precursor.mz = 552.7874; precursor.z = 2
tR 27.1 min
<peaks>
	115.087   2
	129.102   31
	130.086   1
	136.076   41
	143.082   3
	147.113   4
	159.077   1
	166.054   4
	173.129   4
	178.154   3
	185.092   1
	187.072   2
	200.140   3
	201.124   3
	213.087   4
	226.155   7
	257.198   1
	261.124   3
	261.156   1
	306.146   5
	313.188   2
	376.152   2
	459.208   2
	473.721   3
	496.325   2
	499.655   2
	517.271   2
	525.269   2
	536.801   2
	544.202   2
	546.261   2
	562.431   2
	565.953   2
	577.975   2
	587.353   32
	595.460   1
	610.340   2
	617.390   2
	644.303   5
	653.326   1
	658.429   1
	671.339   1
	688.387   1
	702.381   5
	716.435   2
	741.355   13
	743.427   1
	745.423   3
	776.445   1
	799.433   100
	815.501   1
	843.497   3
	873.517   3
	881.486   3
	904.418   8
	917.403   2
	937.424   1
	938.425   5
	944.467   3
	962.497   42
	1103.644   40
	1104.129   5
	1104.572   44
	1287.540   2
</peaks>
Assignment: AAYPDPSKQK
P(correct): 99%
Also possible: none close
PTMs: none | Formula: C49H77N13O16 | Intensity explained: 67% | Source protein: Tyrosine--tRNA ligase, cytoplasmic (YARS1, P54577) | Protein positions: 339-348 | Protein's organism: Homo sapiens | Observed mass: 1103.560 Da | Residues whose order the peaks leave open: P6-Q9
Identified fragments:
mz,ion
799.43,y(7)
1104.57,p
962.50,y(8)
136.08,imm Y
587.35,y(5)
129.10,y(1)-18
306.15,b(3)
702.38,y(6)
213.09,int PD
147.11,y(1)
143.08,b(2)
261.12,int YP
313.19,int PSK
517.27,y(9)^2+
376.15,int YPD
525.27,int PDPSK
115.09,a(2)
653.33,int PDPSKQ
130.09,y(1)-17
185.09,int PS

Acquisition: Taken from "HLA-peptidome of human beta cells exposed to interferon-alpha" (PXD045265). The sample analysed here came from Homo sapiens. Experimental condition: strain: ECN90 beta-cell line; material: pancreatic beta cells; treatment: interferon-alpha; fraction: odd HPLC fractions pool. Enzyme field: none; sample not digested. Instrument of acquisition: Q Exactive HF.